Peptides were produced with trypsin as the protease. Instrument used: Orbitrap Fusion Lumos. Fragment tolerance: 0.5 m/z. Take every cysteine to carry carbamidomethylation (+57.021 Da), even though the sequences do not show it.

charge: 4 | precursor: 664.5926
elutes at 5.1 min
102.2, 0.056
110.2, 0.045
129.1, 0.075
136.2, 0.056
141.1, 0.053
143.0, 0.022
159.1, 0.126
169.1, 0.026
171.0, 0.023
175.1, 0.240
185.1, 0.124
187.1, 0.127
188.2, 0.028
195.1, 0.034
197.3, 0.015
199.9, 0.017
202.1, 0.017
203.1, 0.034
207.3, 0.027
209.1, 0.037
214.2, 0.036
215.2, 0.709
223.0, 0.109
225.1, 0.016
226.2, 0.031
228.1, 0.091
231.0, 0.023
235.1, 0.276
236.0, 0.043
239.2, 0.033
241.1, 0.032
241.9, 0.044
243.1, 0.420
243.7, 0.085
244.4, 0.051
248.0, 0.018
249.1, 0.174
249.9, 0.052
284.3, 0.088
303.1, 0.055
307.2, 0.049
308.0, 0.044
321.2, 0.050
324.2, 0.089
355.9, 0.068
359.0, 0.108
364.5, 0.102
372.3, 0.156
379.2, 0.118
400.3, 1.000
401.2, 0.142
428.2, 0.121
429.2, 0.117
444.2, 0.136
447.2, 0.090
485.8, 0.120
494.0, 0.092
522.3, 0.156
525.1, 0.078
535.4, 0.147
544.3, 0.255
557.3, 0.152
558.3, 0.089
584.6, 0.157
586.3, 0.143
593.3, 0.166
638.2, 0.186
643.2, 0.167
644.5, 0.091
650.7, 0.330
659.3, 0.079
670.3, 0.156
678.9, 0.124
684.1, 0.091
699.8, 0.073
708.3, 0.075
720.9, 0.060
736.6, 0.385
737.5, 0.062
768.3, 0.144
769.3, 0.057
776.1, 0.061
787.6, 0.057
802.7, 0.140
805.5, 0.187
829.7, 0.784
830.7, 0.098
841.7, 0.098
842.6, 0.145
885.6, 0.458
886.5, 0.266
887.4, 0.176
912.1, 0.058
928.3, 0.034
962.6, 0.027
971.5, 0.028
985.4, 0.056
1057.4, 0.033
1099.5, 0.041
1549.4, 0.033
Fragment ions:
175.1 → y1
215.2 → a2
239.2 → b4++
243.1 → b2
303.1 → y2
379.2 → y6++
400.3 → y3
401.2 → y3 isotope
557.3 → y9++
586.3 → a5
593.3 → b11++
643.2 → y5
650.7 → y11++
678.9 → b13++
736.6 → y13++
768.3 → b7-H2O
769.3 → b7-H2O isotope
829.7 → y15++
885.6 → b17++
985.4 → y8
Candidate sequences: {"IEPHHTAVLGEGDSVQVENKDPKR": 0.99}
Modified residues: none
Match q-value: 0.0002
Measured neutral mass: 2654.341 Da